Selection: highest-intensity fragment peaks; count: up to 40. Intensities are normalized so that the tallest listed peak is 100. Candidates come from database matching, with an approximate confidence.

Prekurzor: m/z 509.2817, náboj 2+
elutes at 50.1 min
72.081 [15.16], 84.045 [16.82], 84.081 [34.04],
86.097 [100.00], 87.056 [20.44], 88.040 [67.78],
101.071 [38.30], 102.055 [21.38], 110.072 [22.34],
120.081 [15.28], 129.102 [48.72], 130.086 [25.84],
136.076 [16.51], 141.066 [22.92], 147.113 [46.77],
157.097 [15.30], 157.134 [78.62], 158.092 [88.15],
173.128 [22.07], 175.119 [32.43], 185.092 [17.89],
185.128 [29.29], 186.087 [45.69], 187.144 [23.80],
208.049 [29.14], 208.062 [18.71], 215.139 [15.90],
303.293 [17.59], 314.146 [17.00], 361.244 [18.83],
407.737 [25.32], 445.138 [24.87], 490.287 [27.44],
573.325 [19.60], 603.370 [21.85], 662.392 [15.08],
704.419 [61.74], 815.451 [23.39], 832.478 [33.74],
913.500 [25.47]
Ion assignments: 86.097 is immonium L/I | 158.092 is a(2) | 704.419 is y(6) | 129.102 is y(1)-H2O | 147.113 is y(1) | 186.087 is b(2) | 101.071 is immonium Q | 84.081 is immonium K-NH3 | 832.478 is y(7) | 490.287 is y(4) | 130.086 is y(1)-NH3 | 407.737 is y(7)-H2O 2+ | 187.144 is TI-CO internal | 815.451 is y(7)-NH3 | 603.370 is y(5) | 102.055 is immonium E | 87.056 is a(1) | 361.244 is y(3) | 314.146 is b(3) | 84.045 is immonium E-H2O | 215.139 is TI internal
Likeliest peptide: NAQTIETLK
Confidence: 99%
Modifications: none
Elemental formula: C43H76N12O16
Monoisotopic mass: 1016.5502 Da
Protein match: Pericentrin (Pcnt, P48725)
Protein's organism: Mus musculus
Order taken from the database: N1-A2, T7-L8

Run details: The material is from Mus musculus. For digestion, trypsin was used. Dissociation method: HCD.